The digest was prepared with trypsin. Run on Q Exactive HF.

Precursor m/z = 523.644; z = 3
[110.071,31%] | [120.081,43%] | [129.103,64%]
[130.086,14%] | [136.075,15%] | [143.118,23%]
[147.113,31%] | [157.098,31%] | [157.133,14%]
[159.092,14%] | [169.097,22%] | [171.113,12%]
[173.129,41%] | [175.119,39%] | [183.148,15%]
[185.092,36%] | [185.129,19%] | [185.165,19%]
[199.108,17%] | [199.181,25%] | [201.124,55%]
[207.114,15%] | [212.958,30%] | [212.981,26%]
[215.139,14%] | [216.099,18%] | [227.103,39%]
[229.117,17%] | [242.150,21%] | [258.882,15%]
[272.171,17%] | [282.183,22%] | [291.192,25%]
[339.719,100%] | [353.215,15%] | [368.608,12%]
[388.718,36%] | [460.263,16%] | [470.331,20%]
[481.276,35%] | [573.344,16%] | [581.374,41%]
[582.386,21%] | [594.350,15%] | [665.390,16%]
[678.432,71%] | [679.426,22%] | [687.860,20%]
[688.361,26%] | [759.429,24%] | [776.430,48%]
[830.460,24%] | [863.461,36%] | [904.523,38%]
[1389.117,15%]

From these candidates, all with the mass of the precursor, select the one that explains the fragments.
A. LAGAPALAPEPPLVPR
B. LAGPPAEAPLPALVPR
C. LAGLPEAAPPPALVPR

Best fit: A
Matched b and y ions per candidate: 11 for A, 4 for B and 4 for C.

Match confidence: almost certain, 99%
Ions assigned:
175.119,y1
272.171,y2
581.374,y5
291.192,y5 2+
678.432,y6
339.719,y6 2+
904.523,y8
185.129,b2
242.150,b3
481.276,b6
665.390,b8
157.133,a2
282.183,internal PAL
353.215,internal APAL